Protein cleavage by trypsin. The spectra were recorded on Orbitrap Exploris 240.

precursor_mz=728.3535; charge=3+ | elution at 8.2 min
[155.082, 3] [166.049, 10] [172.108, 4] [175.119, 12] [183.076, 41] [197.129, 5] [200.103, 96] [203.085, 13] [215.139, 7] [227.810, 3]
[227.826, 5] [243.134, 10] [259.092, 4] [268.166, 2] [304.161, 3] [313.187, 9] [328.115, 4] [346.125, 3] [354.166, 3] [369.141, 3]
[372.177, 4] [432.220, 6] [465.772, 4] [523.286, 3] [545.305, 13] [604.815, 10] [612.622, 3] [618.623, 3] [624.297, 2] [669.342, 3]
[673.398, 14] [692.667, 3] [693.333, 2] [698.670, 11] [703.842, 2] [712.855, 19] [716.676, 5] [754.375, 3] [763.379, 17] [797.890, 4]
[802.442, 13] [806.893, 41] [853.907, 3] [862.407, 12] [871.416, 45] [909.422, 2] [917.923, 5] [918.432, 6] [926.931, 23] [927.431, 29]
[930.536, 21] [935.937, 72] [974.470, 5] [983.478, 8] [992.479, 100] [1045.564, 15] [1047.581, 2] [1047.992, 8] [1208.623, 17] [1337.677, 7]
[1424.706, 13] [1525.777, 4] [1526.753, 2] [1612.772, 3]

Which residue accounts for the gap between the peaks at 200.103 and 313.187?
The difference is 113.084, which corresponds to leucine or isoleucine (L/I), residue mass 113.084.

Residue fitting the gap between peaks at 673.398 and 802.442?
Taking the difference yields 129.044, in agreement with glutamate (E), residue mass 129.043.

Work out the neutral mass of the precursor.
2182.039 Da. Working: subtract the proton mass 1.00728 from the m/z, then multiply by 3.

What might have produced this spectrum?
AQIEESTSEYDKEKLQER - 99%

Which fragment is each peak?
992.479 y16²⁺
200.103 b2
935.937 y15²⁺
871.416 y14²⁺
183.076 b2-NH3
806.893 y13²⁺
927.431 y15-NH3²⁺
926.931 y15-H2O²⁺
930.536 y7
712.855 y11²⁺
1208.623 y9
763.379 y12²⁺
1045.564 y8
673.398 y5
545.305 y4
802.442 y6
1424.706 y11
862.407 y14-H2O²⁺
175.119 y1
604.815 y9²⁺
243.134 int. IE
313.187 b3
983.478 y16-H2O²⁺
1047.992 y17-NH3²⁺
215.139 int. IE-CO
1337.677 y10
432.220 y3
465.772 y7²⁺
328.115 int. EES-H2O
797.890 y13-H2O²⁺
259.092 int. EE
372.177 int. IEE
172.108 a2
1612.772 y13
669.342 y10²⁺
354.166 int. IEE-H2O
304.161 y2
523.286 y8²⁺
754.375 y12-H2O²⁺
346.125 int. EES
624.297 y15³⁺